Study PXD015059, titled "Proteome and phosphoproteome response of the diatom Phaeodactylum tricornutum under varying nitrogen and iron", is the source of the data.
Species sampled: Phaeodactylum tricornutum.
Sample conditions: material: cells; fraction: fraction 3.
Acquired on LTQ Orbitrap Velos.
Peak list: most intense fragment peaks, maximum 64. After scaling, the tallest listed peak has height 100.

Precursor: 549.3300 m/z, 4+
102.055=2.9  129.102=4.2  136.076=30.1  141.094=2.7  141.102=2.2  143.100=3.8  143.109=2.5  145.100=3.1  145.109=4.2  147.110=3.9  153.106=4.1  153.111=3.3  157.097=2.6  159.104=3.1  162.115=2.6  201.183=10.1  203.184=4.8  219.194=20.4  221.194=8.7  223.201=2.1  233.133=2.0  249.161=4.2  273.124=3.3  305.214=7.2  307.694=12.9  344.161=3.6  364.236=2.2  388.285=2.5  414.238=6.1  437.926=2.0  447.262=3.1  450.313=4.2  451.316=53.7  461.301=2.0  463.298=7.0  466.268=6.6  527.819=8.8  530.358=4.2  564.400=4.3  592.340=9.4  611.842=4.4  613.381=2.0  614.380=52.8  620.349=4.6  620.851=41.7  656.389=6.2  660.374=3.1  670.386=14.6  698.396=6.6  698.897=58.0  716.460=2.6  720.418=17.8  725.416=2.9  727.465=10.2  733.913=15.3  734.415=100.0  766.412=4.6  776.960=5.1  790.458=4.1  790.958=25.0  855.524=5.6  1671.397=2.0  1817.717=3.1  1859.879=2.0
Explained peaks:
102.055  immonium E
129.102  int GV-CO
136.076  immonium Y
157.097  int GV
305.214  cleaved tag
307.694  y2^2+
364.236  y3^2+
451.316  y1
463.298  b3^2+
527.819  b4^2+
592.340  b5^2+
611.842  b6-H2O^2+
614.380  y2
620.851  b6^2+
670.386  b7^2+
698.897  b8^2+
725.416  b9-H2O^2+
727.465  y3
734.415  b9^2+
790.958  b10^2+
855.524  y5
Candidate sequences:
  [+304.2054]-TSK[+304.2054]EEGVGALYK[+304.2054] (0.99)
Modifications: an iTRAQ 8-plex tag on the N-terminus, an iTRAQ 8-plex tag on K3 and an iTRAQ 8-plex tag on K12
Calculated monoisotopic mass: 2193.2773 Da
Bonds covered: 9 of 11
Stretches of unproven order: T1-K3